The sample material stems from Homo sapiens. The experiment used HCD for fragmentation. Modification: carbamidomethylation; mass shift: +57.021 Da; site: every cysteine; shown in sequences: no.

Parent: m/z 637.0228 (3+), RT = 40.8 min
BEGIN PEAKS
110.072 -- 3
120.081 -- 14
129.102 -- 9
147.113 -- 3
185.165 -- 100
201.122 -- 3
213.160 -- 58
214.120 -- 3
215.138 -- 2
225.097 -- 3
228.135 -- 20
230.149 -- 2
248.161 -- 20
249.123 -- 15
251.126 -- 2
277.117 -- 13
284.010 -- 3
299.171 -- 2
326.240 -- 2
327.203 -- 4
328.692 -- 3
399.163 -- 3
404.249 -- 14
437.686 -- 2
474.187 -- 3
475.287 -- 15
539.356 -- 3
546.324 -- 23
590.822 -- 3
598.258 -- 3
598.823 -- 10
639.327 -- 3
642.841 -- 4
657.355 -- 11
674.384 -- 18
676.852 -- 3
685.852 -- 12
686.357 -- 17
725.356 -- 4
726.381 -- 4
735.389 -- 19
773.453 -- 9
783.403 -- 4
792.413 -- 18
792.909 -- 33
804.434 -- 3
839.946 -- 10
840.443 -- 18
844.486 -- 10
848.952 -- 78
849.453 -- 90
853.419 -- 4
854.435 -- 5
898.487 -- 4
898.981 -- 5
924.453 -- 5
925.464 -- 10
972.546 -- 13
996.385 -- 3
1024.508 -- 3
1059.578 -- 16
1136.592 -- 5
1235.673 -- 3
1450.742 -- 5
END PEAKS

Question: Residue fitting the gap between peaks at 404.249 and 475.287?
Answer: Gap: 71.038 | Match: alanine (A) | Residue mass: 71.037

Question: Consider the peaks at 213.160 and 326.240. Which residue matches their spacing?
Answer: The peaks are 113.080 apart, matching leucine or isoleucine (L/I) with residue mass 113.084.

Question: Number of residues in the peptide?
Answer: The peptide is 20 residues long.

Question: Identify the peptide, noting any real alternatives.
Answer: LVLNVSSHSGAAVQAAGVTK
How sure: almost certain

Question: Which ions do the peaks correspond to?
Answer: 110.07 (imm. H), 129.10 (y1-H2O), 147.11 (y1), 185.17 (a2), 201.12 (VT internal), 213.16 (b2), 214.12 (NV internal), 225.10 (SH internal), 228.14 (LN internal), 230.15 (y2-H2O), 248.16 (y2), 299.17 (AVQ internal), 326.24 (b3), 327.20 (VLN internal), 328.69 (y7-H2O++), 399.16 (SSHS internal), 404.25 (y4), 475.29 (y5), 539.36 (b5), 546.32 (y6), 598.82 (y13++), 657.36 (y7-NH3), 674.38 (y7), 676.85 (y15-H2O++), 685.85 (y15++), 686.36 (y15++ isotope), 726.38 (y16-H2O++), 735.39 (y16++), 773.45 (y8), 783.40 (y17-H2O++), 792.41 (y17++), 792.91 (y17++ isotope), 839.95 (y18-H2O++), 840.44 (y18-NH3++), 844.49 (y9), 848.95 (y18++), 849.45 (y18++ isotope), 898.49 (y19++), 898.98 (y19++ isotope), 972.55 (y11), 1059.58 (y12), 1235.67 (b13)

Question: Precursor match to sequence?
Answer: Error +1.9 ppm vs. calculated m/z 637.0216.